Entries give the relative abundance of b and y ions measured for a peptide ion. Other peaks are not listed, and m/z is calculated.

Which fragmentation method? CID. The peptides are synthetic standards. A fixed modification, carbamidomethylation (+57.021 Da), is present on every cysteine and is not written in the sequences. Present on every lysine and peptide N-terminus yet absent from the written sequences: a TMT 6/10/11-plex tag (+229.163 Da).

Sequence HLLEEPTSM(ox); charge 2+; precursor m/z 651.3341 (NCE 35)
253.085 11 y2
354.133 3 y3
367.229 3 b1
426.245 3 b5²⁺
451.186 60 y4
474.771 5 b6²⁺
480.313 10 b2
525.295 6 b7²⁺
568.811 13 b8²⁺
580.228 9 y5
593.397 15 b3
709.271 3 y6
722.440 27 b4
822.355 4 y7
851.482 100 b5
935.439 2 y8
948.535 2 b6
1049.583 16 b7
1136.615 8 b8

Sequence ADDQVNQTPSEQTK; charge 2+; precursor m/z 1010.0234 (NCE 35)
301.207 1 b1
376.276 10 y1
416.234 36 b2
477.323 12 y2
531.261 69 b3
605.382 19 y3
631.333 2 y9²⁺
659.320 25 b4
734.425 7 y4
758.388 27 b5
802.410 1 y12²⁺
821.457 5 y5
872.431 19 b6
918.509 100 y6
1000.490 24 b7
1019.557 18 y7
1101.537 34 b8
1147.616 6 y8
1261.659 30 y9
1285.622 3 b10
1360.727 6 y10
1414.665 7 b11
1488.786 30 y11
1542.723 3 b12
1603.812 17 y12
1643.771 4 b13
1718.839 3 y13

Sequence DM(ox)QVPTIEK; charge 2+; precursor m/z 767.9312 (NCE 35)
345.197 11 b1
376.276 23 y1
492.233 4 b2
505.318 13 y2
618.402 7 y3
620.291 14 b3
719.450 49 y4
816.503 100 y5
915.571 11 y6
917.460 4 b6
1030.544 6 b7
1043.630 6 y7
1159.587 16 b8
1190.665 11 y8